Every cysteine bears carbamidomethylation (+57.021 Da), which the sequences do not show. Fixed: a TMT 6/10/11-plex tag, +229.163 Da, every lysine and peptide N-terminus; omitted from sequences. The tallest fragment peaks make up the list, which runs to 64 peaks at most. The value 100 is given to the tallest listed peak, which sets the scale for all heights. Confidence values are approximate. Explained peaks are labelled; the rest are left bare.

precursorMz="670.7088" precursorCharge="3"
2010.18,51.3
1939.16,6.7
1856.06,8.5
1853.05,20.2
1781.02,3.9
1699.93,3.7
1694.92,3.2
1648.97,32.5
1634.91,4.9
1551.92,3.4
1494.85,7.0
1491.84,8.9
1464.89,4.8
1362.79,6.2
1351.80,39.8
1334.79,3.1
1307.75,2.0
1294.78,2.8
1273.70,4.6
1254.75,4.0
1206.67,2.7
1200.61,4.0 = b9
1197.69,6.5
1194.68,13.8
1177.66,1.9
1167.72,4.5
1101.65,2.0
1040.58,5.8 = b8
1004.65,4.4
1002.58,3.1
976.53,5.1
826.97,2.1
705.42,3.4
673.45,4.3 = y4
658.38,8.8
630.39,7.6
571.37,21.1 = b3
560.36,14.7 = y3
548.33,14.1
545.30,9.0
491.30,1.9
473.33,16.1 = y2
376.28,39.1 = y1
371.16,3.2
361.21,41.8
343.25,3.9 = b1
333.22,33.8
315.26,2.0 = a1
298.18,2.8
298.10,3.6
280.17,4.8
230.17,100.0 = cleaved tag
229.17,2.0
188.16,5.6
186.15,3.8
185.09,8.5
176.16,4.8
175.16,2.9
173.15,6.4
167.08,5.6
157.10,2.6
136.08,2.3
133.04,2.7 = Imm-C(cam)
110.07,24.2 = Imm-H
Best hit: LLDVPTGDCHISPK - 0.99
Elemental formula: C83[13C]8H150N20[15N]2O26S
Explained intensity: 35%
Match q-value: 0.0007
Stretches of unproven order: L2-D3, V4-D8

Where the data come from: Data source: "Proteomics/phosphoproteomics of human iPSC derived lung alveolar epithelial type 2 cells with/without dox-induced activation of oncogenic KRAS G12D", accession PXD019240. The biological source of the sample is Homo sapiens. Sample conditions: strain: iPSC line with NKX2-1 GFP and SFTPC tdTomato reporters; material: iPSC-derived alveolar epithelial type 2 cells; genotype: doxycycline-inducible KRAS G12D in AAVS1; extract: whole proteome; tmt mix: doxycycline vs vehicle. Proteins were subjected to digestion with trypsin. Spectrometer: Q Exactive HF-X. Processing: isotope clusters collapsed and converted to charge 1; other peaks left as measured.